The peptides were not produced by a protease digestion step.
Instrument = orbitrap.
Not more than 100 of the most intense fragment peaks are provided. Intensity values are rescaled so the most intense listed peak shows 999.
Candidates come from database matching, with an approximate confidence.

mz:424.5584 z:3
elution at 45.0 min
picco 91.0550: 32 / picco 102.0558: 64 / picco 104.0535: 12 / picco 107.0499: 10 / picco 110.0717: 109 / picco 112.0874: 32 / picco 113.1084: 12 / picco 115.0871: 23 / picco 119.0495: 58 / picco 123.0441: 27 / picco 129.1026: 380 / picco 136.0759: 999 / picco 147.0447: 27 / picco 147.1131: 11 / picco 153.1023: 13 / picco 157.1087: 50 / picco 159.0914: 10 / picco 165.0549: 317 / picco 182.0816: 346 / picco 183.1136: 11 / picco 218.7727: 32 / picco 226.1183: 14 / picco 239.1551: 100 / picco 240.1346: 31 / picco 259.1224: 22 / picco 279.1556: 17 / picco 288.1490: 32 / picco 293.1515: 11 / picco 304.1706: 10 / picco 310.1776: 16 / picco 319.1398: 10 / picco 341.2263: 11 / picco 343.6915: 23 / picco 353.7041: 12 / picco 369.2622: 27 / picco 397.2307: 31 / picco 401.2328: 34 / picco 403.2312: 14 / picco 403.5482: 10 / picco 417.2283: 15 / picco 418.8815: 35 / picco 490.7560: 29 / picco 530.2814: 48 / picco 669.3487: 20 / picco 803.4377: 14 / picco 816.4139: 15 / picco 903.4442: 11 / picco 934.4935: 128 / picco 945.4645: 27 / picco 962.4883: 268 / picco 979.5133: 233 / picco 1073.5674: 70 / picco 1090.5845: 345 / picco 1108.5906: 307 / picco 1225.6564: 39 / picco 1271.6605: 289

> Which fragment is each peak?
y1 (182.0816); y2 (310.1776); b2 (288.1490); b3 (401.2328); b4 (530.2814); b5++ (343.6915); b6++ (417.2283); b7 (962.4883); b8 (1090.5845); y2-NH3 (293.1515); b5-NH3 (669.3487); b6-NH3 (816.4139); b7-NH3 (945.4645); b8-NH3 (1073.5674); a7 (934.4935); parent-NH3+++ (418.8815); parent (1271.6605); imm(E) (102.0558); imm(M) (104.0535); imm(R-NH3) (112.0874); imm(Y) (136.0759)

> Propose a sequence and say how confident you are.
RMLERFEKY, probability 0.99

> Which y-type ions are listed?
y1 and y2.